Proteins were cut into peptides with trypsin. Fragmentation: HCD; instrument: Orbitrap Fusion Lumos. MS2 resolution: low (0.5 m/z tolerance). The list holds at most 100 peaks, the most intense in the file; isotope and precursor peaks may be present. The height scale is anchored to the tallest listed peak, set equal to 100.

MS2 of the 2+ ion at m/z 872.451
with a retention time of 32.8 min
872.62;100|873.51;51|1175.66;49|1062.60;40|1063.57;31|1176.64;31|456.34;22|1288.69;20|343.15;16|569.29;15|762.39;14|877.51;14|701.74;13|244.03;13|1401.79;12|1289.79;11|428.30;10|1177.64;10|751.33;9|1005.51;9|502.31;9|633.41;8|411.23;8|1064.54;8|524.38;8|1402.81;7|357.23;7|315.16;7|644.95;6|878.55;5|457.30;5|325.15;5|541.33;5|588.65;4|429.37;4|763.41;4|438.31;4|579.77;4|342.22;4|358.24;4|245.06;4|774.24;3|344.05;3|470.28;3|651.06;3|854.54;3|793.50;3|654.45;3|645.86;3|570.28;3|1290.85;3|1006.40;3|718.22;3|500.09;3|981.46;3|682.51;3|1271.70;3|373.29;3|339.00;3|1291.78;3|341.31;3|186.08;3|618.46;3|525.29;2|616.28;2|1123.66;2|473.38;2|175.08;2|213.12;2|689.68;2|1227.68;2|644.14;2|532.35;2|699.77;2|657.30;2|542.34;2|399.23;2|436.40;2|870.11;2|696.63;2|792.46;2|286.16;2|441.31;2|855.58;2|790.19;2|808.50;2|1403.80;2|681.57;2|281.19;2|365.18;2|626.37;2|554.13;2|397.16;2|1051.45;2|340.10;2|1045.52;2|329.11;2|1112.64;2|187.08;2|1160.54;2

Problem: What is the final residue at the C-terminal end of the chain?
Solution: Arginine, written R.

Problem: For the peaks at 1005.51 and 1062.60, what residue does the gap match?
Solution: Peak-to-peak difference 57.09; matches glycine (G), residue mass 57.02.

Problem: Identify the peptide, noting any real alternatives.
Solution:
#1 GGEVLILGKDEMPTER [confident]

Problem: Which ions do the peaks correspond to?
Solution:
175.08 → y1
502.31 → y4
633.41 → y5
762.39 → y6
877.51 → y7
1005.51 → y8
1062.60 → y9
1175.66 → y10
588.65 → y10++
1288.69 → y11
644.95 → y11++
1401.79 → y12
701.74 → y12++
244.03 → b3
343.15 → b4
456.34 → b5
569.29 → b6
682.51 → b7
286.16 → y2-H2O
616.28 → y5-NH3
1045.52 → y9-NH3
1271.70 → y11-NH3
325.15 → b4-H2O
438.31 → b5-H2O
315.16 → a4
428.30 → a5
541.33 → a6
654.45 → a7
457.30 → b5 isotope
570.28 → b6 isotope
763.41 → y6 isotope
878.55 → y7 isotope
1006.40 → y8 isotope
1063.57 → y9 isotope
1176.64 → y10 isotope
1289.79 → y11 isotope
1402.81 → y12 isotope

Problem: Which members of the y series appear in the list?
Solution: y1, y4, y5, y6, y7, y8, y9, y10, y11 and y12.